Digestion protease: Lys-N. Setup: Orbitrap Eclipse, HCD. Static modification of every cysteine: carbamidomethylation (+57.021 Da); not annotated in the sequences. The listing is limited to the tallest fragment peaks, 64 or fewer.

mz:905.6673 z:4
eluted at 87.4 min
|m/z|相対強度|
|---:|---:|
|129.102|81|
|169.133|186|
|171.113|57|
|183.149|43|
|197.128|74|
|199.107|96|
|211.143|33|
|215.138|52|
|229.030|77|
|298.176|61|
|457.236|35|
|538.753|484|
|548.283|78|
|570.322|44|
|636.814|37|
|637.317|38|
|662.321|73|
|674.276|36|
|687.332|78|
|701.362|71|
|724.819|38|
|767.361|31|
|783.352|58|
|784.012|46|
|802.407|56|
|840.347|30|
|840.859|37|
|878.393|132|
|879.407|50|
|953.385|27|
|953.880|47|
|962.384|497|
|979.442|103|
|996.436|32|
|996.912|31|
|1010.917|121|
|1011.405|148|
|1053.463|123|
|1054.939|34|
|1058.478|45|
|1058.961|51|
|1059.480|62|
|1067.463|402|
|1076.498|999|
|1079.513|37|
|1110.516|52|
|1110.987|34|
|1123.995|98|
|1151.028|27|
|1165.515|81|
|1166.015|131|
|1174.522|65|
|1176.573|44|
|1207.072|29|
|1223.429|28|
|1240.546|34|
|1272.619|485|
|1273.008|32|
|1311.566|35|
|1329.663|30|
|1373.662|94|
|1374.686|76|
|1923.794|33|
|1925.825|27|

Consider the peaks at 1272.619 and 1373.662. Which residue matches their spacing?
Subtraction gives 101.043, which matches the residue mass of threonine (T) (101.048).

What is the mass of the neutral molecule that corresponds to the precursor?
The m/z less the proton mass (1.00728), all multiplied by 4, is 3618.640 Da.

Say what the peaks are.
1076.50 -> y9 | 962.38 -> b17²⁺ | 1272.62 -> y11 | 538.75 -> y9²⁺ | 1067.46 -> b19²⁺ | 169.13 -> internal PV-CO | 878.39 -> y7 | 1166.02 -> b21-NH3²⁺ | 1010.92 -> b18²⁺ | 979.44 -> y8 | 1124.00 -> b20²⁺ | 199.11 -> internal TP | 1373.66 -> y12 | 1165.52 -> b21-H2O²⁺ | 548.28 -> y4 | 687.33 -> y12²⁺ | 197.13 -> internal PV | 662.32 -> y5 | 701.36 -> b7 | 1174.52 -> b21²⁺ | 1059.48 -> y9-NH3 | 298.18 -> internal TPV | 783.35 -> b21³⁺ | 171.11 -> internal TP-CO | 802.41 -> b8 | 215.14 -> internal IT | 953.88 -> b17-NH3²⁺ | 1058.48 -> y9-H2O | 570.32 -> b6 | 183.15 -> internal PL-CO | 724.82 -> b13²⁺ | 637.32 -> y11²⁺ isotope | 636.81 -> y11²⁺ | 674.28 -> b18³⁺ | 1311.57 -> b12 | 457.24 -> b5 | 1240.55 -> b11 | 211.14 -> internal PL | 1923.79 -> b17 | 840.35 -> b15²⁺ | 953.39 -> b17-H2O²⁺

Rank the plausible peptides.
KAAADLMTYCDAHACEDPLITPVPTSENPFRE - 99%